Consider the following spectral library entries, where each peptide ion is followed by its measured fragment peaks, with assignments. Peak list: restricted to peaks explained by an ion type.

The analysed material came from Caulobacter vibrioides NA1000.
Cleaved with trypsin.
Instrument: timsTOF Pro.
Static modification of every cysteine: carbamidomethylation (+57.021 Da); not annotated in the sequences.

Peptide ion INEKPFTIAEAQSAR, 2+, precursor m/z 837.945
-----
357.176;0.059 = b3
467.257;0.016 = b4-H2O
485.269;0.039 = b4
532.284;0.013 = y5
595.810;0.011 = y11++
659.860;0.023 = y12++
732.360;0.048 = y7
781.399;0.014 = y14++
828.937;0.011 = prec-H2O++
845.443;0.027 = y8
1190.619;0.107 = y11
1447.739;0.038 = y13
1674.880;1.000 = prec
-----
Confidence in the match: near certain

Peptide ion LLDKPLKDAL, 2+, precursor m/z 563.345
-----
227.172;0.029 = b2
244.128;0.028 = internal DK
339.237;0.106 = internal KPL
342.201;0.025 = b3
446.263;0.115 = y4
454.266;0.083 = internal LDKP
462.280;0.042 = b8++
467.330;0.022 = internal KPLK
470.295;0.050 = b4
525.304;0.086 = internal PLKDA
554.336;0.027 = prec-H2O++
559.341;0.030 = y5
656.397;0.433 = y6
680.434;0.043 = b6
784.490;0.132 = y7
808.526;0.052 = b7
881.508;0.150 = y8-H2O
899.517;0.385 = y8
923.553;0.121 = b8
966.593;0.093 = a9
994.592;0.128 = b9
1012.608;0.246 = y9
1125.685;1.000 = prec
-----
Confidence in the match: near certain